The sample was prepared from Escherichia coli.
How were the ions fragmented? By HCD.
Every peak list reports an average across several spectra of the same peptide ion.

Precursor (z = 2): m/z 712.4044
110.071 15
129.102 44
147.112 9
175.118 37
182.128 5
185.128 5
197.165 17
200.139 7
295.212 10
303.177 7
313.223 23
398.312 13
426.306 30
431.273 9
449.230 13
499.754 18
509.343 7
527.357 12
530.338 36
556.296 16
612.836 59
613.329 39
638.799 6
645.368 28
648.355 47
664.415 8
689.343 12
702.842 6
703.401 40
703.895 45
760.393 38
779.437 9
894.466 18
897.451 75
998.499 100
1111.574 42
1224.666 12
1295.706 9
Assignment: KALLTHDDVKQR
Probability: 0.99
PTMs: none; Chemical formula: C61H106N20O19; Monoisotopic mass: 1422.7943 Da; Cleavages seen: 11 of 11; From protein: Cytosine deaminase (codA, P25524); Location: 93-104; Organism: Escherichia coli
Identified fragments: 175.118 -> y1; 303.177 -> y2; 431.273 -> y3; 530.338 -> y4; 645.368 -> y5; 760.393 -> y6; 897.451 -> y7; 449.230 -> y7++; 998.499 -> y8; 499.754 -> y8++; 1111.574 -> y9; 556.296 -> y9++; 1224.666 -> y10; 612.836 -> y10++; 1295.706 -> y11; 648.355 -> y11++; 200.139 -> b2; 313.223 -> b3; 426.306 -> b4; 527.357 -> b5; 664.415 -> b6; 779.437 -> b7; 894.466 -> b8; 182.128 -> b2-H2O; 295.212 -> b3-H2O; 509.343 -> b5-H2O; 398.312 -> a4; 703.401 -> parent-H2O++; 703.895 -> parent-NH3++; 185.128 -> internal-AL; 110.071 -> Imm-H; 613.329 -> y10++ isotope